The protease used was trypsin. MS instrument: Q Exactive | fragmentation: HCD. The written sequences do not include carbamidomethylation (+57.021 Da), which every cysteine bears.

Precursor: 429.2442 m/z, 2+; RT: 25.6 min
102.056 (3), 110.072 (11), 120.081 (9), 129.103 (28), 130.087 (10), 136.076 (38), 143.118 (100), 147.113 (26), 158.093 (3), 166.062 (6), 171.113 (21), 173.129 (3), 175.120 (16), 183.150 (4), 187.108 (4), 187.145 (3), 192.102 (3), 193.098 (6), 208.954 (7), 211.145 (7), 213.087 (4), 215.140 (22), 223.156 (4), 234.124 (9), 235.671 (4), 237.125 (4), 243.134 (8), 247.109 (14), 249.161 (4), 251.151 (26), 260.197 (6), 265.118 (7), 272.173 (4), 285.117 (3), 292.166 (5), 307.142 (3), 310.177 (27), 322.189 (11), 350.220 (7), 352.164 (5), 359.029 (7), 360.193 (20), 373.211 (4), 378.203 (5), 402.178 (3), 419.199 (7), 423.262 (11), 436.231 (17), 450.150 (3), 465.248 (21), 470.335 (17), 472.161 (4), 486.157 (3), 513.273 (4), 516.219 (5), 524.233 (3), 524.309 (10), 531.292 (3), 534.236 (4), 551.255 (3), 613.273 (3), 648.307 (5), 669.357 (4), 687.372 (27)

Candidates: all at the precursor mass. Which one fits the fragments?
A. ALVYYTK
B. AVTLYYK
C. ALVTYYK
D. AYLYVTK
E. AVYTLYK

(E)

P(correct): 90%
Marked peaks: {"y1-H2O": 129.103, "y1-NH3": 130.087, "immonium Y": 136.076, "a2": 143.118, "y1": 147.113, "b2": 171.113, "internal TL-CO": 187.145, "internal TL": 215.140, "internal YT-CO": 237.125, "internal YT-H2O": 247.109, "internal YT": 265.118, "y2-H2O": 292.166, "y2": 310.177, "internal YTL-H2O": 360.193, "internal YTL": 378.203, "y3": 423.262, "y4": 524.309, "y5-H2O": 669.357, "y5": 687.372}